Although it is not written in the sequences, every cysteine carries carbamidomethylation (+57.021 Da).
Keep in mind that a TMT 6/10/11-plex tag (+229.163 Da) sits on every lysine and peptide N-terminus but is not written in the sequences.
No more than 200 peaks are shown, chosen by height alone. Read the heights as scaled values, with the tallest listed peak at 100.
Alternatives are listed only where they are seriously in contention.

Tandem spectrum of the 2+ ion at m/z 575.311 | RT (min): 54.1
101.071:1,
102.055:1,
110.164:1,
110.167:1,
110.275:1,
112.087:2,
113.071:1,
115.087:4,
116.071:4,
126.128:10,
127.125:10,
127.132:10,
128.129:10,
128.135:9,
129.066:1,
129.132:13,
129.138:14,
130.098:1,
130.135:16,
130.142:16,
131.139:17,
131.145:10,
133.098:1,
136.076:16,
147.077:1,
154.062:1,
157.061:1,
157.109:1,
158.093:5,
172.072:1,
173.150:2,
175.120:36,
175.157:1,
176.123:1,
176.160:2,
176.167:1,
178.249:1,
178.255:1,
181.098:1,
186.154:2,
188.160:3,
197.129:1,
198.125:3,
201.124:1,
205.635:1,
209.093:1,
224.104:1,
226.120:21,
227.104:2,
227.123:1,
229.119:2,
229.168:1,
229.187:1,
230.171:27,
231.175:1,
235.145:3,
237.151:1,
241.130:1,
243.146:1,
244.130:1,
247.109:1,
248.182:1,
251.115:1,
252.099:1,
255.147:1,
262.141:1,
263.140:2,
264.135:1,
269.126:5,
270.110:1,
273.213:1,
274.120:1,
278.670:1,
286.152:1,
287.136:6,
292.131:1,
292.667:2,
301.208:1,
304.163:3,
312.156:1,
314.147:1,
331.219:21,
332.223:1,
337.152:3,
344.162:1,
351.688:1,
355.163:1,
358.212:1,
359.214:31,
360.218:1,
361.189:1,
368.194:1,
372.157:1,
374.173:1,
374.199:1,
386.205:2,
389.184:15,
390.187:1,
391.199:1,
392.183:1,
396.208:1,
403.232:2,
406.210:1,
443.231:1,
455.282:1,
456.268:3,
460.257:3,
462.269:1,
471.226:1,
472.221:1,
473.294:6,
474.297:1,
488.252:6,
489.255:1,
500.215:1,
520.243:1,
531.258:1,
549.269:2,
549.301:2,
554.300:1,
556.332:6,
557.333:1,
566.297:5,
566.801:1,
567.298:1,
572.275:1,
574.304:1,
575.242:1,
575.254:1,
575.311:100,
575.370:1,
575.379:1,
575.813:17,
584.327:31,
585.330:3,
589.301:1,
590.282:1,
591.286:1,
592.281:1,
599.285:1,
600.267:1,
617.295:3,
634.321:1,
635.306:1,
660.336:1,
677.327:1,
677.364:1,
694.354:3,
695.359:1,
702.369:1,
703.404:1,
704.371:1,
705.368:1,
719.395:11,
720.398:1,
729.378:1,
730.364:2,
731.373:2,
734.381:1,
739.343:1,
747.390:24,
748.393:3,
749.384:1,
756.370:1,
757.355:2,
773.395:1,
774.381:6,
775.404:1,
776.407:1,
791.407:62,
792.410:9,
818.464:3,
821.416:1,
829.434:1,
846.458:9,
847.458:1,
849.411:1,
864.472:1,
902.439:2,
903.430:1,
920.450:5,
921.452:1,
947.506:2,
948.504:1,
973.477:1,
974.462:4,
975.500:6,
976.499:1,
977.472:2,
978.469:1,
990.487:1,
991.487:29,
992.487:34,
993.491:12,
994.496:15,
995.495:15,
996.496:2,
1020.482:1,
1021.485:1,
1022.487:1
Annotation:
  101.071 immonium Q
  102.055 immonium E
  112.087 immonium R-NH3
  126.128 tag reporter
  127.125 tag reporter
  127.132 tag reporter
  128.129 tag reporter
  128.135 tag reporter
  129.132 tag reporter
  129.138 tag reporter
  130.135 tag reporter
  130.142 tag reporter
  131.139 tag reporter
  131.145 tag reporter
  136.076 immonium Y
  157.109 y(1)-H2O
  158.093 y(1)-NH3
  175.120 y(1)
  176.123 y(1) 13C
  198.125 internal PQ-CO
  201.124 internal VE-CO
  226.120 internal PQ
  227.123 internal PQ 13C
  229.119 internal VE
  230.171 cleaved tag
  231.175 cleaved tag 13C
  235.145 internal YV-CO
  263.140 internal YV
  264.135 internal QY-CO
  286.152 y(2)-H2O
  287.136 y(2)-NH3
  292.131 internal QY
  304.163 y(2)
  331.219 a(1)
  332.223 a(1) 13C
  359.214 b(1)
  360.218 b(1) 13C
  374.173 internal YVE-H2O
  386.205 y(3)-NH3
  389.184 internal PQY
  390.187 internal PQY 13C
  391.199 internal QYV
  392.183 internal YVE
  396.208 y(6)(2+)
  403.232 y(3)
  456.268 b(2)
  488.252 internal PQYV
  489.255 internal PQYV 13C
  520.243 internal QYVE
  549.269 y(4)-NH3
  556.332 a(3)
  557.333 a(3) 13C
  566.297 y(4)
  567.298 y(4) 13C
  575.311 precursor(2+)
  575.813 precursor(2+) 13C
  584.327 b(3)
  585.330 b(3) 13C
  617.295 internal PQYVE
  677.327 y(5)-NH3
  694.354 y(5)
  695.359 y(5) 13C
  719.395 a(4)
  720.398 a(4) 13C
  729.378 b(4)-H2O
  730.364 b(4)-NH3
  747.390 b(4)
  748.393 b(4) 13C
  773.395 y(6)-H2O
  774.381 y(6)-NH3
  791.407 y(6)
  792.410 y(6) 13C
  818.464 a(5)
  829.434 b(5)-NH3
  846.458 b(5)
  847.458 b(5) 13C
  947.506 a(6)
  948.504 a(6) 13C
  975.500 b(6)
  976.499 b(6) 13C
Peptide call: EPQYVER
Assignment confidence: almost certain, 99%
Next best: nothing close
Chemical formula: C48[13C]4H81N12[15N]O16
Theoretical neutral mass: 1148.6029 Da
Matched intensity: 75%
Backbone bonds with an ion: 6 of 6
Neutral mass: 1148.607 Da
Order not fixed by the main ion series: none

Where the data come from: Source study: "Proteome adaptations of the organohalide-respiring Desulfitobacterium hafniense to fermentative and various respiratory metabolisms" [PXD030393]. The biological source of the sample is Desulfitobacterium hafniense DCB-2. The sample: strain: DCB-2; material: cells; extract: OFF-Gel peptide fraction; fraction: 02. The proteins had been digested by trypsin. MS2 spectra: HCD, acquired on Orbitrap Fusion Lumos.